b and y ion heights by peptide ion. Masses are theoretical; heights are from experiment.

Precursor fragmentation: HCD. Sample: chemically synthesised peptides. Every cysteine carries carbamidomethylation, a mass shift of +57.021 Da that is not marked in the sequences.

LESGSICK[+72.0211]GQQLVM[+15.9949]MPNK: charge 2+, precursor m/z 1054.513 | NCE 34
(358.208 100) y(3)
(636.284 48) y(5)
(1161.575 33) y(10)
(489.249 29) y(4)
(261.156 23) y(2)
(735.353 22) y(6)
(243.134 18) b(2)
(848.437 16) y(7)
(976.495 12) y(8)
(889.934 10) y(15)^2
(1361.692 10) y(11)
(147.113 7) y(1)

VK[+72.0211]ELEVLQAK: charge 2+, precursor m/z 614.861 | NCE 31
(929.530 100) y(8)
(300.192 99) b(2)
(800.488 75) y(7)
(147.113 53) y(1)
(687.404 40) y(6)
(429.234 35) b(3)
(459.293 34) y(4)
(565.327 33) y(9)^2
(218.150 28) y(2)
(558.361 21) y(5)
(1129.646 16) y(9)
(346.208 14) y(3)
(770.429 10) b(6)
(671.361 10) b(5)
(542.318 8) b(4)
(336.184 7) b(5)^2
(883.513 5) b(7)
(506.290 5) b(8)^2
(465.269 3) y(8)^2
(541.808 2) b(9)^2
(1082.609 1) b(9)

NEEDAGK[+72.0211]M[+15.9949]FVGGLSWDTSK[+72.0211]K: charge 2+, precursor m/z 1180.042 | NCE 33
(1150.574 100) y(10)
(923.447 44) y(7)
(535.309 39) y(4)
(1249.642 29) y(11)
(1396.711 27) y(12)
(650.336 26) y(5)
(244.093 22) b(2)
(347.229 22) y(2)
(1093.552 21) y(9)
(434.261 20) y(3)
(836.415 19) y(6)
(488.162 13) b(4)
(373.135 9) b(3)
(816.337 9) b(7)
(147.113 9) y(1)
(1543.746 8) y(13)
(1036.531 8) y(8)
(559.199 5) b(5)
(963.372 5) b(8)
(1110.441 4) b(9)
(616.221 4) b(6)
(1743.862 2) y(14)

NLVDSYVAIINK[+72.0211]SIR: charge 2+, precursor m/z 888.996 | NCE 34
(986.599 100) y(8)
(1085.668 76) y(9)
(1450.790 67) y(12)
(228.134 59) b(2)
(802.478 51) y(6)
(915.562 43) y(7)
(327.203 33) b(3)
(689.394 31) y(5)
(1335.763 31) y(11)
(1549.858 26) y(13)
(1248.731 25) y(10)
(175.119 17) y(1)
(375.235 11) y(3)
(575.351 8) y(4)
(692.325 6) b(6)
(442.230 6) b(4)
(288.203 5) y(2)
(529.262 4) b(5)
(862.430 3) b(8)
(791.393 3) b(7)
(668.385 1) y(11)^2

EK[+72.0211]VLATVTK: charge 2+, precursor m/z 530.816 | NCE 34
(731.466 100) y(7)
(632.398 93) y(6)
(519.314 55) y(5)
(248.160 46) y(2)
(448.277 32) y(4)
(330.166 30) b(2)
(347.229 22) y(3)
(147.113 17) y(1)
(466.295 12) y(8)^2
(429.234 9) b(3)
(931.582 2) y(8)